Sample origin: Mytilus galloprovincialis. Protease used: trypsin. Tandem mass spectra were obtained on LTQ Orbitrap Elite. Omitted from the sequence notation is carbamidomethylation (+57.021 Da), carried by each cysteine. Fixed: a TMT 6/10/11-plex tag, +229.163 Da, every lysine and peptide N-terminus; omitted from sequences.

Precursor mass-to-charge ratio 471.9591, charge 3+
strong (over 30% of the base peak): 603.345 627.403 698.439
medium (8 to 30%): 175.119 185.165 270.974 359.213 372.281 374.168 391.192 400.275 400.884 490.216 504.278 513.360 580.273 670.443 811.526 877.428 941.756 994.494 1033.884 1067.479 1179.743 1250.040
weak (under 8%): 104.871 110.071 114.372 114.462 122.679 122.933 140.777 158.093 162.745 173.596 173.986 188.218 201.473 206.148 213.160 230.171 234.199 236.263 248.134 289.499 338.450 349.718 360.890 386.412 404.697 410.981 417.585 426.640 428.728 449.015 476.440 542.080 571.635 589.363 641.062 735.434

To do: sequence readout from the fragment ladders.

The precursor has m/z 471.9591 and charge 3+, which gives a neutral mass of 1412.855 Da.

Series: y; read from: C-terminus; start: water plus a proton (19.018):
y1 175.119: +156.101 = R
y3 391.192: +216.073 = a gap that may be D + T, or E + S (this step gives no order)
y4 504.278: +113.086 = L/I
y5 603.345: +99.067 = V
From: last y ion; to: whole peptide (MH+); difference: 810.52 = an unread stretch

b ions, from the N-terminus, starting at a proton (1.007):
b2 400.275: +399.268 = a gap that may be A + V, or G + L/I, after taking off the terminal +229.16 (this step gives no order)
b3 513.360: +113.085 = L/I
b4 627.403: +114.043 = N
b5 698.439: +71.036 = A
b6 811.526: +113.087 = L/I

What the steps support is <gap 399.268>LNALVL<gap 216.073>R; they leave the rest open. Mass does not tell L from I, so L stands for either.

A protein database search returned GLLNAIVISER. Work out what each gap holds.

Gap 399.268 -> (tmt)-GL (399.268)
Gap 216.073 -> SE (216.075)
Calculated mass 1412.855 Da; observed 1412.855 Da.

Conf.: 99%
What each peak is: b4 627.403; b5 698.439; y5 603.345; y4 504.278; a5 670.443; b3 513.360; b2 400.275; y3 391.192; b6 811.526; y3-NH3 374.168; y1 175.119; a2 372.281; internal IV-CO 185.165; whole tag 230.171; y1-NH3 158.093; internal IV 213.160